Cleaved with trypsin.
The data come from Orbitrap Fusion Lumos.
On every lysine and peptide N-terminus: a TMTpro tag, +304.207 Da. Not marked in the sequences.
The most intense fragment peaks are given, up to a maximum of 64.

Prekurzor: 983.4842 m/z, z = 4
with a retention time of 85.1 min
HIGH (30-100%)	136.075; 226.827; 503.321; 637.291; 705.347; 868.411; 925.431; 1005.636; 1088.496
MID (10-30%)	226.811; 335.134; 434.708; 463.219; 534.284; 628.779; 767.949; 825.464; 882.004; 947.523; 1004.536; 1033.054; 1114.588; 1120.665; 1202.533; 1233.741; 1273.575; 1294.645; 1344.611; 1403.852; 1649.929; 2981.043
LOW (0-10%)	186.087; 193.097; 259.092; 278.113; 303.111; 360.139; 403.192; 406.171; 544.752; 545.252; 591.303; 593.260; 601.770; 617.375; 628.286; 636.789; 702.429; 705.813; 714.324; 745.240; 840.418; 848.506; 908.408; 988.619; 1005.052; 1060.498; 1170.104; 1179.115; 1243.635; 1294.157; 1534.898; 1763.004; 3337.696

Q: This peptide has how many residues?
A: It contains 31 residues.

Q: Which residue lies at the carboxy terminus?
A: Residue: arginine (R).

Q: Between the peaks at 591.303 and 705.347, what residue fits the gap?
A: The residue matching the gap of 114.044 is asparagine (N), residue mass 114.043.

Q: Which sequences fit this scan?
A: GGDGNYGYNAATEEYGNMIDMGILDPTKVTR
Estimated confidence: confident

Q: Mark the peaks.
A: 136.075 Y immonium; 186.087 internal-NA; 259.092 internal-EE; 278.113 internal-NY; 303.111 internal-GNM; 335.134 internal-GNY; 360.139 internal-TEE; 406.171 internal-GYNA; 503.321 y_6^2; 534.284 b_3; 591.303 b_4; 617.375 y_8^2; 702.429 y_10^2; 705.347 b_5; 767.949 y_11^2; 825.464 y_12^2; 840.418 a_6; 868.411 b_6; 882.004 y_13^2; 908.408 b_7-NH3; 925.431 b_7; 947.523 y_14^2; 1005.636 y_6; 1033.054 y_16^2; 1060.498 a_8; 1088.496 b_8; 1114.588 y_17^2; 1120.665 y_7; 1170.104 y_18-H2O^2; 1179.115 y_18^2; 1202.533 b_9; 1233.741 y_8; 1243.635 y_19^2; 1273.575 b_10; 1294.157 y_20^2; 1344.611 b_11; 1403.852 y_10; 1534.898 y_11; 1649.929 y_12; 1763.004 y_13

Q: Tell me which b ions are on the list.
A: b3, b4, b5, b6, b7, b8, b9, b10 and b11.

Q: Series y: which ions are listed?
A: y6, y7, y8, y10, y11, y12, y13, y14, y16, y17, y18, y19 and y20.

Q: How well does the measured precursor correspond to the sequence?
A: A theoretical m/z of 983.4838 puts the error at +0.4 ppm.